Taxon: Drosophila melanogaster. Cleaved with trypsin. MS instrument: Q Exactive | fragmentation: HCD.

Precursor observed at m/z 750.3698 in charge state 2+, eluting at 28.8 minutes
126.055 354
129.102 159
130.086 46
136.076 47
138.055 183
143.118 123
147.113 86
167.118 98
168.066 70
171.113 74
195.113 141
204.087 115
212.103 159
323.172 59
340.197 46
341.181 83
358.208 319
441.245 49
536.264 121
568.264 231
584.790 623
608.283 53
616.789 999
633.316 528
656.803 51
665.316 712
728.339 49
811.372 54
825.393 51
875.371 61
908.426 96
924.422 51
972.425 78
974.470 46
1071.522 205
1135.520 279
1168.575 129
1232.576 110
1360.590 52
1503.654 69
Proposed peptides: {"AVPPPNYQQM[Oxidation]PNK": "60%", "AVPPP[Oxidation]NYQQMPNK": "40%"}
The peaks do not settle the modification site.
Precursor neutral mass: 1498.725 Da
Peak identities (top candidate):
- y(1) +K, 147.113
- y(3) +PN, 358.208
- y(7), 924.422
- y(9) +PN, 1135.520
- y(9)^2+, 568.264
- y(10) +P, 1232.576
- y(10)^2+, 616.789
- y(11)^2+ +P, 665.316
- b(2) +AV, 171.113
- y(1)-H2O, 129.102
- y(1)-NH3, 130.086
- y(3)-H2O, 340.197
- y(3)-NH3, 341.181
- y(4)-CH4SO, 441.245
- y(8)-CH4SO, 974.470
- y(9)-CH4SO, 1071.522
- y(9)-CH4SO^2+, 536.264
- y(10)-CH4SO, 1168.575
- y(10)-CH4SO^2+, 584.790
- y(11)-CH4SO^2+, 633.316
- y(11)-NH3^2+, 656.803
- a(2), 143.118
- internal PP-CO, 167.118
- internal PP, 195.113
- internal PN, 212.103
- internal PPNYQQ, 728.339
- immonium Y, 136.076